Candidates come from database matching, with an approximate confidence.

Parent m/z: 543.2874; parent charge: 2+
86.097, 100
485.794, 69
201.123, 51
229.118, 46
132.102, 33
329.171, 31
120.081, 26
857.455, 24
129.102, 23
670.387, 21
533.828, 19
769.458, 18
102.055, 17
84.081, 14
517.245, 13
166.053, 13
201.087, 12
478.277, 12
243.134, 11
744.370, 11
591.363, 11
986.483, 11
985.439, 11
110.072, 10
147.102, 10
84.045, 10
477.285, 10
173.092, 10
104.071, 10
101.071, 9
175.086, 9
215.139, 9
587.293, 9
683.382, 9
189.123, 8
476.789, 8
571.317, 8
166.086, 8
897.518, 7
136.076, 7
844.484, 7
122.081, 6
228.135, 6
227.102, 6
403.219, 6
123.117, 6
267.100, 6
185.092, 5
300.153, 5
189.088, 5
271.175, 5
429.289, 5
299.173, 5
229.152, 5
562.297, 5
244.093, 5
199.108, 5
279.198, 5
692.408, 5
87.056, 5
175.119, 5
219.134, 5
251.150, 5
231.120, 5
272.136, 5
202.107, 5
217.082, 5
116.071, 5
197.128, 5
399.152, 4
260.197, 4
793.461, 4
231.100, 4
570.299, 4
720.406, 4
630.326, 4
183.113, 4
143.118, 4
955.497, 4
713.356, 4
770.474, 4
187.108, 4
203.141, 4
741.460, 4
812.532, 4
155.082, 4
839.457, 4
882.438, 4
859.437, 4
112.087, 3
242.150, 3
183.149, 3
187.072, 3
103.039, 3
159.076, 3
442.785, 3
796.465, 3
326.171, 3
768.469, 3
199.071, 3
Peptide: VELNIHLTM(+15.99) (very high)
Modifications: oxidation on M9
Mass error: +1.4 ppm
Intensity explained: 32%
Backbone bonds with an ion: 6 of 8
Measured neutral mass: 1084.560 Da
Matched peaks: immonium E-H2O 84.045, immonium L/I 86.097, immonium N 87.056, immonium E 102.055, immonium H 110.072, y_1+ 166.053, a_2+ 201.123, b_2+ 229.118, y_2+ 267.100, internal LNIH 478.277, y_4+ 517.245, y_5+ 630.326, y_6+ 744.370, y_7-CH4SO+ 793.461, y_7+ 857.455

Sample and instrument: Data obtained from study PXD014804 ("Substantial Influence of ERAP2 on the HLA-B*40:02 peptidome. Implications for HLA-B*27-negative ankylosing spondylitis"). Sample source (organism): Homo sapiens. Conditions of this sample: strain: HMy2.C1R transfected with HLA-B*40:02; material: B lymphoblastoid cells; extract: HLA class I-bound peptides (W6/32 immunoaffinity, acid elution). A protease was not used on the sample before the peptides were measured. Mass spectrometer Q Exactive, fragmentation HCD.